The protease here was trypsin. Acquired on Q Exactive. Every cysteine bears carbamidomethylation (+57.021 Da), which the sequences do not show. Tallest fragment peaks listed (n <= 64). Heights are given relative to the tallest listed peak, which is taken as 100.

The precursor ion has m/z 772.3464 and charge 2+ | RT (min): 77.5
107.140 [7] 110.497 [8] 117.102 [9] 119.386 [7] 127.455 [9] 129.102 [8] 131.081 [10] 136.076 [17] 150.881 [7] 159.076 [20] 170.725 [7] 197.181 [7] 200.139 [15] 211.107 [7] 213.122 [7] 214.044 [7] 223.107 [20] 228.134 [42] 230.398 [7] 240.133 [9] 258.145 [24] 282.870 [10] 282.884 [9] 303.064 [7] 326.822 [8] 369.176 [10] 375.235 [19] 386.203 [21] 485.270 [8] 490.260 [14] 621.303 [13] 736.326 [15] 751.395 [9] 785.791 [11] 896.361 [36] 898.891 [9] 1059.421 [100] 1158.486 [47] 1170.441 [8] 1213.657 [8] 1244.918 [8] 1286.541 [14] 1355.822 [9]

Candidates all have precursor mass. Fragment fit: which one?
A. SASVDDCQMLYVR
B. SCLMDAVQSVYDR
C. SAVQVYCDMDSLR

(C)

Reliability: near certain, 99%
Peak labels: a2 = 131.08; immonium Y = 136.08; b2 = 159.08; int(VQ-CO) = 200.14; int(VQ) = 228.13; b3-H2O = 240.13; b3 = 258.15; b4-NH3 = 369.18; y3 = 375.24; b4 = 386.20; b5 = 485.27; y4 = 490.26; y5 = 621.30; y6 = 736.33; y7 = 896.36; y8 = 1059.42; y9 = 1158.49; y10 = 1286.54